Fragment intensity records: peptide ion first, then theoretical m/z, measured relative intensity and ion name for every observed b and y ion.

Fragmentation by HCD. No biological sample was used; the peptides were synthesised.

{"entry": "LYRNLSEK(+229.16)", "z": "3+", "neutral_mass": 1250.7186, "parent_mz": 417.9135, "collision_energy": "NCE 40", "peaks": [[819.477, 8, "y5"], [747.415, 2, "b6"], [705.434, 5, "y4"], [660.383, 4, "b5"], [592.350, 39, "y3"], [569.825, 21, "y7 2+"], [547.299, 50, "b4"], [505.318, 59, "y2"], [488.293, 13, "y6 2+"], [433.256, 30, "b3"], [376.276, 100, "y1"], [277.155, 5, "b2"], [274.153, 2, "b4 2+"]]}

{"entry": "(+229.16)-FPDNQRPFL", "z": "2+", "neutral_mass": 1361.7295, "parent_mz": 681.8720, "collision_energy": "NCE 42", "peaks": [[987.521, 12, "b6"], [986.505, 28, "y8"], [889.453, 5, "y7"], [831.420, 10, "b5"], [774.426, 47, "y6"], [703.361, 15, "b4"], [660.383, 5, "y5"], [616.325, 1, "b8 2+"], [589.318, 52, "b3"], [542.790, 1, "b7 2+"], [532.324, 6, "y4"], [494.264, 13, "b6 2+"], [474.291, 3, "b2"], [377.239, 100, "b1"], [376.223, 24, "y3"], [279.170, 17, "y2"], [132.102, 2, "y1"]]}

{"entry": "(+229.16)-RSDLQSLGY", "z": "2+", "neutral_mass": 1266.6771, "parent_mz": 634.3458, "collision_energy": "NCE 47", "peaks": [[916.505, 9, "b6"], [829.473, 22, "b5"], [701.414, 37, "b4"], [588.330, 100, "b3"], [473.303, 9, "b2"], [458.756, 11, "b6 2+"], [415.240, 50, "b5 2+"], [386.271, 15, "b1"], [351.211, 17, "b4 2+"], [239.103, 24, "y2"], [182.081, 61, "y1"]]}

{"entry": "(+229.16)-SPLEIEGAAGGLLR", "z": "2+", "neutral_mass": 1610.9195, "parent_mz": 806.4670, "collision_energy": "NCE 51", "peaks": [[1295.732, 2, "y13"], [1085.595, 2, "y11"], [1026.567, 2, "b8"], [956.552, 7, "y10"], [955.530, 7, "b7"], [898.508, 5, "b6"], [843.468, 6, "y9"], [769.466, 14, "b5"], [714.426, 19, "y8"], [656.382, 81, "b4"], [586.367, 6, "y6"], [527.339, 32, "b3"], [515.330, 7, "y5"], [458.309, 5, "y4"], [422.238, 1, "y9 2+"], [414.255, 5, "b2"], [401.287, 3, "y3"], [317.202, 74, "b1"], [288.203, 15, "y2"], [175.119, 100, "y1"]]}

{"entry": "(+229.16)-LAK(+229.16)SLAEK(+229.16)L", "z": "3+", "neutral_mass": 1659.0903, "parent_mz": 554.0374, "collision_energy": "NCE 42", "peaks": [[1171.745, 10, "b7"], [1042.703, 12, "b6"], [971.665, 8, "b5"], [889.556, 46, "y6"], [858.581, 9, "b4"], [802.524, 29, "y5"], [771.549, 11, "b3"], [689.440, 80, "y4"], [659.429, 88, "y8 2+"], [623.910, 19, "y7 2+"], [618.402, 44, "y3"], [586.376, 61, "b7 2+"], [521.855, 43, "b6 2+"], [489.360, 58, "y2"], [486.336, 54, "b5 2+"], [429.794, 57, "b4 2+"], [414.291, 41, "b2"], [386.278, 38, "b3 2+"], [343.254, 100, "b1"], [245.184, 6, "y2 2+"], [132.102, 3, "y1"]]}

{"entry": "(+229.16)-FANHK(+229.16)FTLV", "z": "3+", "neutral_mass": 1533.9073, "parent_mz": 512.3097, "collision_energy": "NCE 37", "peaks": [[836.544, 5, "y5"], [699.378, 5, "b4"], [652.879, 6, "b7 2+"], [602.356, 10, "b6 2+"], [562.319, 100, "b3"], [528.821, 40, "b5 2+"], [479.286, 2, "y4"], [448.276, 17, "b2"], [377.239, 8, "b1"], [350.192, 62, "b4 2+"], [231.170, 18, "y2"], [118.086, 5, "y1"]]}

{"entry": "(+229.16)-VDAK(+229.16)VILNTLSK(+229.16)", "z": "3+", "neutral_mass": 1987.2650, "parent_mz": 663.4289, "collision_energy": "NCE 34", "peaks": [[1197.797, 1, "b7"], [1116.719, 3, "y8"], [1084.713, 2, "b6"], [1017.651, 8, "y7"], [904.567, 24, "y6"], [830.524, 19, "y11 2+"], [807.006, 8, "b11 2+"], [791.482, 35, "y5"], [773.011, 41, "y10 2+"], [763.490, 14, "b10 2+"], [737.492, 4, "y9 2+"], [706.948, 38, "b9 2+"], [677.440, 25, "y4"], [656.424, 56, "b8 2+"], [599.402, 67, "b7 2+"], [576.392, 26, "y3"], [542.860, 100, "b6 2+"], [515.303, 4, "b3"], [486.318, 51, "b5 2+"], [463.308, 43, "y2"], [444.266, 36, "b2"], [436.784, 17, "b4 2+"], [376.276, 20, "y1"], [329.239, 15, "b1"]]}

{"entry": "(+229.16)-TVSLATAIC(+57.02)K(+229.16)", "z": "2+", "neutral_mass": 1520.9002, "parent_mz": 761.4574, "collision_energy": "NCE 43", "peaks": [[1191.697, 5, "y9"], [1146.639, 2, "b9"], [1092.628, 11, "y8"], [1005.596, 5, "y7"], [986.608, 8, "b8"], [892.512, 20, "y6"], [873.524, 20, "b7"], [821.475, 21, "y5"], [802.487, 32, "b6"], [720.428, 21, "y4"], [701.440, 44, "b5"], [649.390, 28, "y3"], [630.402, 44, "b4"], [536.306, 71, "y2"], [517.318, 85, "b3"], [430.286, 54, "b2"], [376.276, 49, "y1"], [331.218, 100, "b1"]]}

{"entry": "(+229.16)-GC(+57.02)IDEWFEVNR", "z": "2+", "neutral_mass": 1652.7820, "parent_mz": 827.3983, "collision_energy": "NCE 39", "peaks": [[1266.566, 15, "b8"], [1207.574, 9, "y9"], [1137.524, 16, "b7"], [1094.490, 18, "y8"], [990.455, 38, "b6"], [979.463, 57, "y7"], [850.421, 30, "y6"], [804.376, 94, "b5"], [675.333, 100, "b4"], [664.341, 19, "y5"], [560.306, 21, "b3"], [517.273, 20, "y4"], [447.222, 51, "b2"], [388.230, 58, "y3"], [289.162, 16, "y2"], [287.192, 28, "b1"], [175.119, 77, "y1"]]}